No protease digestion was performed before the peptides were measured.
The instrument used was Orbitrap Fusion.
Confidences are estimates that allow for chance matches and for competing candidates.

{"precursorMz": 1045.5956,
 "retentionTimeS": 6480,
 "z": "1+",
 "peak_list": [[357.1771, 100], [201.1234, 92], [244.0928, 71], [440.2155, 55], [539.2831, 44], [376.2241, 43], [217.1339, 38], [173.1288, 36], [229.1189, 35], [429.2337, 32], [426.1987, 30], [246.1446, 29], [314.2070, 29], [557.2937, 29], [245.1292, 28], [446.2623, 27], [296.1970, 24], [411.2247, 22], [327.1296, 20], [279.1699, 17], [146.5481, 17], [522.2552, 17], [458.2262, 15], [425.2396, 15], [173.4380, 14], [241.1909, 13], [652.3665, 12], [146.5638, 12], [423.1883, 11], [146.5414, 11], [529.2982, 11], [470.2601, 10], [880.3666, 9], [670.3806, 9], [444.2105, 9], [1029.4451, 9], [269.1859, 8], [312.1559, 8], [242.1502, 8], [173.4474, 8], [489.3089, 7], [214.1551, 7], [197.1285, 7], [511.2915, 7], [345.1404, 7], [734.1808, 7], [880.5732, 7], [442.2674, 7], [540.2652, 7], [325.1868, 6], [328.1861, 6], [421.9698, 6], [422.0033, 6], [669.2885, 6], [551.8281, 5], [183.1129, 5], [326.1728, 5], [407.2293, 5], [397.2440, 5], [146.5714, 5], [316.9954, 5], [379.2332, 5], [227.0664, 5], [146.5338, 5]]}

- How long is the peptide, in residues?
  Length: 9 residues.

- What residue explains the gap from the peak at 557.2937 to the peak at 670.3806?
  They sit 113.0869 apart, and that matches leucine or isoleucine (L/I) (residue mass 113.0841).

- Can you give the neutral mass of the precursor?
  The m/z less the proton mass (1.00728), all multiplied by 1, is 1044.588 Da.

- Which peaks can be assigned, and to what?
  y(2) at 279.1699, y(3) at 376.2241, y(4) at 489.3089, b(2) at 201.1234, b(3) at 314.2070, b(4) at 429.2337, b(5) at 557.2937, b(6) at 670.3806, b(4)-H2O at 411.2247, b(5)-H2O at 539.2831, b(5)-NH3 at 540.2652, b(6)-H2O at 652.3665, a(2) at 173.1288, a(5) at 529.2982, VID internal at 328.1861, IDQ internal at 357.1771, IDQI internal at 470.2601

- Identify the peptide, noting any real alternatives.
  TVIDQIPFL
Certainty: very high